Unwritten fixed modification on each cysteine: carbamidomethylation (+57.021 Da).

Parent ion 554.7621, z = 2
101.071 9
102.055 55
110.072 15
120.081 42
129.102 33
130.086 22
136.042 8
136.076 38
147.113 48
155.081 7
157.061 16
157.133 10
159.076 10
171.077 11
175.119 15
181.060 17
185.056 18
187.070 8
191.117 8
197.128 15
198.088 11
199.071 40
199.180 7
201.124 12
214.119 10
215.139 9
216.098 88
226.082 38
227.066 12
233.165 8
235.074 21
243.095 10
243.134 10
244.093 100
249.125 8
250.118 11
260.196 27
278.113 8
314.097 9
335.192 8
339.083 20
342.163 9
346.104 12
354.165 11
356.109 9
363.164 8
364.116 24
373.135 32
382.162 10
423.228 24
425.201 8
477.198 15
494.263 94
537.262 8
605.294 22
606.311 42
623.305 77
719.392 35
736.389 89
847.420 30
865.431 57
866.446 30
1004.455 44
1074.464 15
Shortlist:
* NEELEAM[Dioxidation]IK	90%
Modified residues: dioxidation on M7
Calculated monoisotopic mass: 1107.5118 Da
Error: -1.9 ppm
Explained intensity: 60%
From protein: Myosin regulatory light chain 2, skeletal muscle isoform A (mylpfa, O93409)
Location: 65-73
Protein's organism: Danio rerio
Neutral mass: 1107.510 Da
Marked peaks: 147.11: y1, 260.20: y2, 423.23: y3, 494.26: y4, 623.31: y5, 736.39: y6, 865.43: y7, 244.09: b2, 373.14: b3, 129.10: y1-H2O, 130.09: y1-NH3, 605.29: y5-H2O, 847.42: y7-H2O, 226.08: b2-H2O, 227.07: b2-NH3, 356.11: b3-NH3, 216.10: a2, 215.14: int(EL-CO), 235.07: int(AM[Dioxidation]), 243.13: int(EL), 346.10: int(EAM[Dioxidation]-H2O), 364.12: int(EAM[Dioxidation]), 477.20: int(LEAM[Dioxidation]), 102.06: immonium E

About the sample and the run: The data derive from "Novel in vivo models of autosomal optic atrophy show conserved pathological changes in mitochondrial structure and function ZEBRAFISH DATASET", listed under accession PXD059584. The sample was obtained from Danio rerio. Enzymatic digestion was performed using trypsin. Instrument of acquisition: Q Exactive. Charge deconvolution was applied to those fragments whose charge was readable.